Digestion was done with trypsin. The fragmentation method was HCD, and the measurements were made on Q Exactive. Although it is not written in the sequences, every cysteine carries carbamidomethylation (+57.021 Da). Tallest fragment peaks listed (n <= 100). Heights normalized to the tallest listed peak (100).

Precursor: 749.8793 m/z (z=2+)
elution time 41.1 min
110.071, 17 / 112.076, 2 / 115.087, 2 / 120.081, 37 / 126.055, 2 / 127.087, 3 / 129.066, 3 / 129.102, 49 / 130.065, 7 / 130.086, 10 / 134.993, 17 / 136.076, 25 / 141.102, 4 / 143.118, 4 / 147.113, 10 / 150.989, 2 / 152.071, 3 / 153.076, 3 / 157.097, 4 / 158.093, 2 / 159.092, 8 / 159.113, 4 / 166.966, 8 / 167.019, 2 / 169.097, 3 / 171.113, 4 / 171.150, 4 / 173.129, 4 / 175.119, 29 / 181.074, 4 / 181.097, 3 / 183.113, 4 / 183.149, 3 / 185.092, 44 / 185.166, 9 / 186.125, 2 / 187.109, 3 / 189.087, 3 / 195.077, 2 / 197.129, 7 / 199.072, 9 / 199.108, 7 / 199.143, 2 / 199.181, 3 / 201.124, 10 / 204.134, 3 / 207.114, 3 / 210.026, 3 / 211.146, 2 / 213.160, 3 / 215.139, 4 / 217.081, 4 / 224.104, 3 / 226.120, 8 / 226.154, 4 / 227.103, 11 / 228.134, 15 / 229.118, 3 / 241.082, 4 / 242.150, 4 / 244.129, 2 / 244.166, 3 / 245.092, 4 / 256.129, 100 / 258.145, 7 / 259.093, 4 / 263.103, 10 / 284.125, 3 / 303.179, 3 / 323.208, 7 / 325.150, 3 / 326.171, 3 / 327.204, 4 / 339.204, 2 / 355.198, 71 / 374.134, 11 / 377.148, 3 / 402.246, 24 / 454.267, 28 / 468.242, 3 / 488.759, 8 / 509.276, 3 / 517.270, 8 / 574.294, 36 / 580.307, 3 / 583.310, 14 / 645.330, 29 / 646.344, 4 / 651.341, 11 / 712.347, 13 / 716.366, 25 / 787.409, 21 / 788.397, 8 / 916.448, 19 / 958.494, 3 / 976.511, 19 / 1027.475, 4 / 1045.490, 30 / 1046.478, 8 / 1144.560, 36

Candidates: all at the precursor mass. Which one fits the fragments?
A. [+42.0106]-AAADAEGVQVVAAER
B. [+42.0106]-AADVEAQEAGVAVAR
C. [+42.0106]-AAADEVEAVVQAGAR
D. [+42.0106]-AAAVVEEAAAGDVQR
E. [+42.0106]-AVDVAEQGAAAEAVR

Answer: D

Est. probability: 0.99
Identified fragments: b3+ = 256.129, b4+ = 355.198, b2+ = 185.092, y11+ = 1144.560, y5+ = 574.294, y10+ = 1045.490, y6+ = 645.330, y1+ = 175.119, b5+ = 454.267, y7+ = 716.366, y3+ = 402.246, y8+ = 787.409, y9+ = 916.448, a3+ = 228.134, b6+ = 583.310, b7+ = 712.347, internal VE-CO = 201.124, y4+ = 517.270, internal EE = 259.093, internal EE-H2O = 241.082, internal AV-CO = 143.118, a4+ = 327.204, a2+ = 157.097, internal VV-CO = 171.150, internal AV = 171.113, internal AAV = 242.150, y10-H2O+ = 1027.475, internal VE = 229.118, y2+ = 303.179, internal AG = 129.066, internal VV = 199.143, y1-NH3+ = 158.093